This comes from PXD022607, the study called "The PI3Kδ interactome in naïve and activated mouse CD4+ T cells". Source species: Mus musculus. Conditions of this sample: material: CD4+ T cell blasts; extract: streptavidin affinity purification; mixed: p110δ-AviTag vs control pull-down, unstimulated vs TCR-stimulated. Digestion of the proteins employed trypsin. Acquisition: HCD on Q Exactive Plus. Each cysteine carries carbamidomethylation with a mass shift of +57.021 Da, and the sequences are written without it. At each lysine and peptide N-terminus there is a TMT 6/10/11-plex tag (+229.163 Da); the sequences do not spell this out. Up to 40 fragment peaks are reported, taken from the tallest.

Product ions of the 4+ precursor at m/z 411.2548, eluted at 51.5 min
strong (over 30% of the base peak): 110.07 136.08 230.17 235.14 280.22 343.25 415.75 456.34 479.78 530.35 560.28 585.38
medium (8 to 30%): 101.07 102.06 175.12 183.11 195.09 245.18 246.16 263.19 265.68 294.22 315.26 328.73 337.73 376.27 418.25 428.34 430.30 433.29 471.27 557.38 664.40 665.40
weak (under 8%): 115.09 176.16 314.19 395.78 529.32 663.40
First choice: LLEVQGSRPGK
Probability correct: 99%
Modified residues: only the fixed ones
Molecular formula: C67[13C]8H130N18[15N]2O20
Mass error: -4.8 ppm
Share of listed intensity explained: 59%
Backbone bonds with an ion: 8 of 10
Source protein: Serine/threonine-protein phosphatase PP1-alpha catalytic subunit (Ppp1ca, P62137)
Location: 16-26
Measured neutral mass: 1640.990 Da
Assignments:
376.27	y1
433.29	y2
530.35	y3
265.68	y3^2+
415.75	y6^2+
479.78	y7^2+
529.32	y8^2+
343.25	b1
456.34	b2
585.38	b3
471.27	y7-17^2+
315.26	a1
428.34	a2
557.38	a3
101.07	Imm-Q
102.06	Imm-E
230.17	cleaved tag